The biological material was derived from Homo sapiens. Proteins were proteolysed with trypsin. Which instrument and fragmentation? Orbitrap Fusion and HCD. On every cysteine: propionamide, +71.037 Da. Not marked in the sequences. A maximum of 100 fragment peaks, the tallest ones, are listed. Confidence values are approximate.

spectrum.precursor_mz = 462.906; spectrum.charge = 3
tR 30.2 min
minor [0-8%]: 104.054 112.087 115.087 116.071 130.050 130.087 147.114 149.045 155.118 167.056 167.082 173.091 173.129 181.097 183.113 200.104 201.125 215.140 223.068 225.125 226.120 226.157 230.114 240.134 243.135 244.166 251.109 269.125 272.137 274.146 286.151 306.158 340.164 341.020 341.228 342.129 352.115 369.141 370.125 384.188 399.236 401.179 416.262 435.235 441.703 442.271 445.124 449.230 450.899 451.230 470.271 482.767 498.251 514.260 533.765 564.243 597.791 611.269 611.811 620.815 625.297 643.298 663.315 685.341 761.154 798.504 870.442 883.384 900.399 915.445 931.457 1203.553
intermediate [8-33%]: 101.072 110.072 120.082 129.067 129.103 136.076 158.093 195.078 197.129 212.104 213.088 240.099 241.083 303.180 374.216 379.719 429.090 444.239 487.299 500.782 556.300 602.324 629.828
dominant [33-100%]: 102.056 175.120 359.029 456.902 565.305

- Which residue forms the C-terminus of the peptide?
  Arginine (R).

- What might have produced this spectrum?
  1) QEELERDLAQR	99%

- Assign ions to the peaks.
  175.12 -> y1, 303.18 -> y2, 374.22 -> y3, 487.30 -> y4, 602.32 -> y5, 379.72 -> y6++, 444.24 -> y7++, 500.78 -> y8++, 565.31 -> y9++, 629.83 -> y10++, 900.40 -> b7, 158.09 -> y1-NH3, 286.15 -> y2-NH3, 470.27 -> y4-NH3, 870.44 -> y7-NH3, 435.24 -> y7-H2O++, 556.30 -> y9-H2O++, 620.82 -> y10-H2O++, 240.10 -> b2-H2O, 241.08 -> b2-NH3, 369.14 -> b3-H2O, 370.13 -> b3-NH3, 611.27 -> b5-H2O, 384.19 -> b6-H2O++, 883.38 -> b7-NH3, 441.70 -> b7-H2O++, 498.25 -> b8-H2O++, 533.77 -> b9-H2O++, 597.79 -> b10-H2O++, 101.07 -> a1, 230.11 -> a2, 456.90 -> prec-H2O+++, 200.10 -> internal AQ, 215.14 -> internal EL-CO, 225.13 -> internal EL-H2O, 243.14 -> internal EL, 272.14 -> internal RD, 399.24 -> internal LER, 401.18 -> internal ERD, 102.06 -> Imm-E, 112.09 -> Imm-R-NH3

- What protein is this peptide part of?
  TRIO and F-actin-binding protein (TRIOBP, Q9H2D6), residues 1972 to 1982.

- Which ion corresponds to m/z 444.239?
  It is y7++ at m/z 444.239: the last 7 residues (ERDLAQR), charge 2+.

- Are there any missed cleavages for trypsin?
  1 skipped, after R6.